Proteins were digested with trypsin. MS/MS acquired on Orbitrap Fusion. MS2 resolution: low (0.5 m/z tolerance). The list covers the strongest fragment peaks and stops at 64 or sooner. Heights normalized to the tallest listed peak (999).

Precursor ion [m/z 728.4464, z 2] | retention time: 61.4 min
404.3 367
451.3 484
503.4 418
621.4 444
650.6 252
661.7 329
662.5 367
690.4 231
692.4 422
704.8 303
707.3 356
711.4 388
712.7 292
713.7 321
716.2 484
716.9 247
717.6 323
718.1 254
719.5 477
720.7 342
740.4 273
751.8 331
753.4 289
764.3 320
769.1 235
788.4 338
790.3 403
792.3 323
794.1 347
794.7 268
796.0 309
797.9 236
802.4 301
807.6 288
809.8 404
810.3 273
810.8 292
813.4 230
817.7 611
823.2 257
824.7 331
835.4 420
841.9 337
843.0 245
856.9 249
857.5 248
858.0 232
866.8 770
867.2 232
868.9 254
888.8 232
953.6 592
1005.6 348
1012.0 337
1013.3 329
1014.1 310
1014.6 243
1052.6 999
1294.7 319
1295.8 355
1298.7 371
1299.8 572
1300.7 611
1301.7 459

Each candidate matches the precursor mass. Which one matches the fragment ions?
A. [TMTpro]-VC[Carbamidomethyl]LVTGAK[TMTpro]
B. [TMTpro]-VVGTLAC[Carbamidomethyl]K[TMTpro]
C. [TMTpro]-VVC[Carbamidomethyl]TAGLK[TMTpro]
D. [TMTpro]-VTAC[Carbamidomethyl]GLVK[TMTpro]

The answer is C. b and y ions with a match: 4 for A, 8 for B, 10 for C and 5 for D.

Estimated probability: 0.98
Peak assignments: y1 451.3, y3 621.4, y4 692.4, y6 953.6, y7 1052.6, b1 404.3, b2 503.4, b5 835.4, b7 1005.6, precursor-H2O++ 719.5